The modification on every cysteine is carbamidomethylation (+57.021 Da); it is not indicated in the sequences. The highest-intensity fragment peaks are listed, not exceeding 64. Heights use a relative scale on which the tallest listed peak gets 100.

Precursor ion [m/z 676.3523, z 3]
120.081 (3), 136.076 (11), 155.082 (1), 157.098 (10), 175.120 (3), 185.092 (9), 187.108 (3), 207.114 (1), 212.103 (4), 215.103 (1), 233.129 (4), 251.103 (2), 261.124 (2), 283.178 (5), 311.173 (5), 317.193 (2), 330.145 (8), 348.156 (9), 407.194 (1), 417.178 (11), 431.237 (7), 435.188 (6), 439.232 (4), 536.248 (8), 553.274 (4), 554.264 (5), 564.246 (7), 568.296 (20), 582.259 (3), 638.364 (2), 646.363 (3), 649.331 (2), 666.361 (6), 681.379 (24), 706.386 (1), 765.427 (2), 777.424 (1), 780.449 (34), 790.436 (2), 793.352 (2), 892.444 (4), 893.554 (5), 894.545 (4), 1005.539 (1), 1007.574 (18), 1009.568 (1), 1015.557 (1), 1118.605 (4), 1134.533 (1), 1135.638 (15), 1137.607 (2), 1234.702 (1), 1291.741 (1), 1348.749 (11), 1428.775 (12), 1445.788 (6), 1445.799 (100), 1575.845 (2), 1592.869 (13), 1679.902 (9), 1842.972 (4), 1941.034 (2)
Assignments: 120.081 = imm. F; 136.076 = imm. Y; 155.082 = internal PG; 157.098 = a2; 175.120 = y1; 185.092 = b2; 212.103 = internal PGG; 233.129 = internal PY-CO; 251.103 = internal YS; 261.124 = internal PY; 311.173 = internal PGGV; 317.193 = y3; 330.145 = b3-H2O; 348.156 = b3; 407.194 = a4; 417.178 = b4-H2O; 431.237 = y4; 435.188 = b4; 439.232 = internal PGGVQ; 553.274 = internal PGGVQN; 554.264 = a5; 564.246 = b5-H2O; 568.296 = y5; 582.259 = b5; 646.363 = y12^2+; 666.361 = y13-NH3^2+; 681.379 = y6; 780.449 = y7; 793.352 = b8; 1007.574 = y9; 1118.605 = y10-NH3; 1134.533 = b11; 1135.638 = y10; 1234.702 = y11; 1348.749 = y13; 1428.775 = y14-NH3; 1445.799 = y14; 1575.845 = y15-NH3; 1592.869 = y15; 1679.902 = y16; 1842.972 = y17
Best match: SPYSFPGGVQNIVLHNAAR
Conf.: near certain, 99%
Monoisotopic mass: 2026.0385 Da; Explained intensity: 88%; Cleavages seen: 16 of 18; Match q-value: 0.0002; Organism: Trichoplusia ni

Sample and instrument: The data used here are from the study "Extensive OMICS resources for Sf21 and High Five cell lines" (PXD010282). The study's record names Spodoptera frugiperda and Trichoplusia ni. Proteins were digested with trypsin. Fragment m/z values are singly charged equivalents where a charge could be assigned, and as recorded otherwise.